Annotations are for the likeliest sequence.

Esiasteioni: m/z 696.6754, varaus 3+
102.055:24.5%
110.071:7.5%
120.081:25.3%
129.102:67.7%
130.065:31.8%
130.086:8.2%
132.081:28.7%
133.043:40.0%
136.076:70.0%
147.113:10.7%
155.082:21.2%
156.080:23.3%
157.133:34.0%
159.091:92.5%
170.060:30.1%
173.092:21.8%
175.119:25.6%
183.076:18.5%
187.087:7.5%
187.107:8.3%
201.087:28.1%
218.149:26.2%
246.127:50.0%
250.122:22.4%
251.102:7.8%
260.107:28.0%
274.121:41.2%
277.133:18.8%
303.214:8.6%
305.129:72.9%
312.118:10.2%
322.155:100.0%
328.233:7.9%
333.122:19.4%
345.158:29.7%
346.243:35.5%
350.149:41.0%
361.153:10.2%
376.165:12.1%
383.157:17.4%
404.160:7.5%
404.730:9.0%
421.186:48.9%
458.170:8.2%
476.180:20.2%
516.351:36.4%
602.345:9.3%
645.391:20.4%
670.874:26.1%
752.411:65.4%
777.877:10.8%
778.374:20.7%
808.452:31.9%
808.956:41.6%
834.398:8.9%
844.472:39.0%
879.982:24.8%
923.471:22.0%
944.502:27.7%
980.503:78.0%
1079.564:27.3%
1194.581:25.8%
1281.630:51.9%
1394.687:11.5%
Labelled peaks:
- y1, 147.113
- y2, 218.149
- y3, 346.243
- y5, 516.351
- y6, 645.391
- y7, 808.452
- y7²⁺, 404.730
- y8, 923.471
- y9, 980.503
- y10, 1079.564
- y11, 1194.581
- y12, 1281.630
- y14²⁺, 777.877
- b2, 350.149
- b3, 421.186
- y1-H2O, 129.102
- y1-NH3, 130.086
- y3-H2O, 328.233
- a2, 322.155
- int IC(+57.02)-CO, 246.127
- int IC(+57.02), 274.121
- int AIC(+57.02), 345.158
- int C(+57.02)LS, 361.153
- int C(+57.02)LSD, 476.180
- E immonium, 102.055
- C(cam) immonium, 133.043
- Y immonium, 136.076
- W immonium, 159.091
Match: WYAIC(+57.02)LSDVGDYEGIKAK
Estimated confidence: confident, 99%
Theoretical neutral mass: 2087.0034 Da
Matched intensity: 56%
Bond coverage: 14 of 17
From protein: Regulator of microtubule dynamics protein 1 (RMDN1, Q96DB5)
Organism: Homo sapiens

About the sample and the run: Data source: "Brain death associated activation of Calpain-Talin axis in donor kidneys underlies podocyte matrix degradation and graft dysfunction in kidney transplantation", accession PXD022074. Organism(s): Homo sapiens. Enzyme: trypsin. The instrument in this experiment was Q Exactive HF.